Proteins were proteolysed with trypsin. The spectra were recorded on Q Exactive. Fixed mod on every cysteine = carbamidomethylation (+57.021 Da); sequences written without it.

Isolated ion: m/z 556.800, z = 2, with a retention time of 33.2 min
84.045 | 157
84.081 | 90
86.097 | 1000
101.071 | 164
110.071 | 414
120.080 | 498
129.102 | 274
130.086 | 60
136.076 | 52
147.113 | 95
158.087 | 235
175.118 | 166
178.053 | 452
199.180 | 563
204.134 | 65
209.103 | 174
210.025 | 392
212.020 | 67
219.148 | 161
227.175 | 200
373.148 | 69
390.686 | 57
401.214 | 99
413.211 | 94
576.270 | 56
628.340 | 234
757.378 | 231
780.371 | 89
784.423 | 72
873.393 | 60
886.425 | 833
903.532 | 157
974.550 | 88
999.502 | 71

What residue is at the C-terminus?
R (arginine).

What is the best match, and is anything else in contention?
IIEEINPER (very strong)

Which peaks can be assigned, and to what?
{"86.097": "imm L/I", "886.425": "y(7)", "199.180": "a(2)", "628.340": "y(5)", "757.378": "y(6)", "227.175": "b(2)", "175.118": "y(1)", "84.045": "imm E-H2O", "401.214": "y(3)", "999.502": "y(8)"}

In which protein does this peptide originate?
Condensation domain-containing protein involved in non-ribosomal peptide synthesis (RAM_31965, A0A9R0P1Z3), residues 369 to 377.

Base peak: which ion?
m/z 86.097 is imm L/I: the immonium ion of leucine or isoleucine.